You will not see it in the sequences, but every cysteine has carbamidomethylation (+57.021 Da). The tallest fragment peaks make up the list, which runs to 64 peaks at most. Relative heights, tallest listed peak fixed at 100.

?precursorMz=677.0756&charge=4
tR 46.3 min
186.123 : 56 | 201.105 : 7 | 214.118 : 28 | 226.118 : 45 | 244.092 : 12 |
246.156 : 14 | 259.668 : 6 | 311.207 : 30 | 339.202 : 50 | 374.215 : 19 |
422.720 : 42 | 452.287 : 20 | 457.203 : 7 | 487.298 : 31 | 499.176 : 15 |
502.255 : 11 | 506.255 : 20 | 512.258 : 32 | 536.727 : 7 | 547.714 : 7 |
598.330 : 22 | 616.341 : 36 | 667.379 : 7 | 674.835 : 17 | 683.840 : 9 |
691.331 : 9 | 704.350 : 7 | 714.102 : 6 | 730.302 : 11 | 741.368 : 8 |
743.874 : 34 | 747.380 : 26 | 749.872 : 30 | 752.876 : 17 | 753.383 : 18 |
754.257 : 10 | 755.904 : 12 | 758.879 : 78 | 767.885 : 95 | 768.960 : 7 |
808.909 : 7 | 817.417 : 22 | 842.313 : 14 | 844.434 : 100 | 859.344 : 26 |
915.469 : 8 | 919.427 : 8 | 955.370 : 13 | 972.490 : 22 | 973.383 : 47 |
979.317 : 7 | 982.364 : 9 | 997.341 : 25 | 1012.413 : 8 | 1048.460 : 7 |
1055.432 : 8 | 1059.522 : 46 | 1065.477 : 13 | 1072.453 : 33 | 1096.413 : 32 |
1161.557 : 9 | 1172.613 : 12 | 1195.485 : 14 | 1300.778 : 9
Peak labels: none made
Candidate peptides: unassigned
Precursor neutral mass: 2704.273 Da

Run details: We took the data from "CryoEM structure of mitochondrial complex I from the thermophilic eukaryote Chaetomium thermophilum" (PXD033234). The origin of the sample is Thermochaetoides thermophila. Recorded for this sample: material: purified mitochondrial complex I. The proteins had been digested by trypsin. Note that the data were acquired on Orbitrap Fusion Lumos with HCD fragmentation.